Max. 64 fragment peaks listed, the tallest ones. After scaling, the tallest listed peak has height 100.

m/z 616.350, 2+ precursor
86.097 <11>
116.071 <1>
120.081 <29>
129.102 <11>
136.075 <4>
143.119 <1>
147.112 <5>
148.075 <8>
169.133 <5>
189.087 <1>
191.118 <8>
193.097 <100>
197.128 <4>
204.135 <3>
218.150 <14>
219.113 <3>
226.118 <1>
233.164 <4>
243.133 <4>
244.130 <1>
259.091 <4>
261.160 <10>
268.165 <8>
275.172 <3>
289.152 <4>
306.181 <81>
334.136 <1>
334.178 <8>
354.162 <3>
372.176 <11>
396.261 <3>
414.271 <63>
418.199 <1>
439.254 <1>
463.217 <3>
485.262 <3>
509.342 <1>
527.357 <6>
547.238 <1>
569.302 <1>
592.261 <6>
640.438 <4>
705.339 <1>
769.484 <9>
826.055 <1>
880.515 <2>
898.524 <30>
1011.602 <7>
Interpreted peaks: y1 = 147.112, y2 = 218.150, y4 = 414.271, y5 = 527.357, y6 = 640.438, y7 = 769.484, y8 = 898.524, y9 = 1011.602, b2 = 334.178, b3 = 463.217, b4 = 592.261, b5 = 705.339, y1-H2O = 129.102, y4-H2O = 396.261, y8-H2O = 880.515, a1 = 193.097, a2 = 306.181, int PV-CO = 169.133, int PV = 197.128, int LE = 243.133, int EE = 259.091, int PVA = 268.165, int LEE = 372.176, int LEEL = 485.262, Imm-L/I = 86.097, Imm-Y = 136.075
Putative peptide: [+57.0215]-YLEELLPVAK
Assignment confidence: highly likely, 90%
Molecular formula: C58H94N12O17
Cleavages seen: 8 of 9
Source protein: NADP-dependent oxidoreductase domain-containing protein (BJF96_g9469, A0A2J8DSQ4)
Protein positions: 170-179
Organism: Verticillium dahliae
Precursor neutral mass: 1230.685 Da
Stretches of unproven order: P7-V8

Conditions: Sampled organism(s): Verticillium dahliae JR2. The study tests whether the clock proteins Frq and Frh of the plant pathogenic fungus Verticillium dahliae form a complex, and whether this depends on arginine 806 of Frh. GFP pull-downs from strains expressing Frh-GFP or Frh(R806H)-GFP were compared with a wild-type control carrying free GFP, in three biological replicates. Sample conditions: strain: JR2; material: mycelium; medium: simulated xylem medium; time: 2 days; extract: GFP pull-down eluate. Digestion: trypsin. What were the spectra measured on? Q Exactive HF. Where isotope peaks gave a fragment's charge, it was converted to its singly charged m/z.